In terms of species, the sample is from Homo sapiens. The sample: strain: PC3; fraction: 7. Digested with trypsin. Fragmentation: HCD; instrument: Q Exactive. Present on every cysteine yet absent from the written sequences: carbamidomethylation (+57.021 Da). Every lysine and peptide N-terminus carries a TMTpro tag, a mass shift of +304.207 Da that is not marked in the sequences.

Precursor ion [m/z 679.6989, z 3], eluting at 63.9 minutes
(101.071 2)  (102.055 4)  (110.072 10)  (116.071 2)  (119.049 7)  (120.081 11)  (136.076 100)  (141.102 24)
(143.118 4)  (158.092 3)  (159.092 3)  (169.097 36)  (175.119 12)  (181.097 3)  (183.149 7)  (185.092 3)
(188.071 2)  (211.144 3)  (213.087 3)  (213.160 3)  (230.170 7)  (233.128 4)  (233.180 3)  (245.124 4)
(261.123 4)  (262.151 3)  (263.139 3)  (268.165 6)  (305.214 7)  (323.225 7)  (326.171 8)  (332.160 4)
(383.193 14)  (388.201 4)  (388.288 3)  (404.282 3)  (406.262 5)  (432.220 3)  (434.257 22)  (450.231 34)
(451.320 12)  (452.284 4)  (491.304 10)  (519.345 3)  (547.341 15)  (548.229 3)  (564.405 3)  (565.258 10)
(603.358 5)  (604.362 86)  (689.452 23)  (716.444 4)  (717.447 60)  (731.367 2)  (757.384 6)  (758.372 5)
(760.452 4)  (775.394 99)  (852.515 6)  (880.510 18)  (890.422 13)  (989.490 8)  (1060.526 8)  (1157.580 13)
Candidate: ELGIYPAVDPLDSTSR
Assignment confidence: almost certain, 99%
Modified residues: only the fixed ones | Elemental formula: C84[13C]7H146N20[15N]2O30 | Calculated monoisotopic mass: 2036.0751 Da | Mass error: -0.1 ppm | Bonds covered: 13 of 15 | Source protein: ATP synthase F(1) complex subunit beta, mitochondrial (ATP5F1B, P06576) | Protein positions: 391-406 | Taxon: Homo sapiens | Cleavage: one end was not made by the enzyme
Ions assigned:
| m/z | ion |
|---|---|
| 102.055 | immonium E |
| 136.076 | immonium Y |
| 141.102 | internal-PA-CO |
| 158.092 | y1-NH3 |
| 169.097 | internal-PA |
| 175.119 | y1 |
| 183.149 | internal-PL-CO |
| 185.092 | internal-DP-CO |
| 211.144 | internal-PL |
| 213.087 | internal-DP |
| 233.128 | internal-YP-CO |
| 245.124 | y2-NH3 |
| 261.123 | internal-YP |
| 262.151 | y2 |
| 268.165 | internal-PAV |
| 305.214 | whole tag |
| 326.171 | internal-DPL |
| 332.160 | internal-YPA |
| 383.193 | internal-PAVD |
| 388.201 | y7++ |
| 406.262 | a1 |
| 432.220 | y4-H2O |
| 434.257 | b1 |
| 450.231 | y4 |
| 519.345 | a2 |
| 547.341 | b2 |
| 548.229 | y5-NH3 |
| 565.258 | y5 |
| 604.362 | b3 |
| 689.452 | a4 |
| 717.447 | b4 |
| 757.384 | y7-H2O |
| 758.372 | y7-NH3 |
| 775.394 | y7 |
| 852.515 | a5 |
| 880.510 | b5 |
| 890.422 | y8 |
| 989.490 | y9 |
| 1060.526 | y10 |
| 1157.580 | y11 |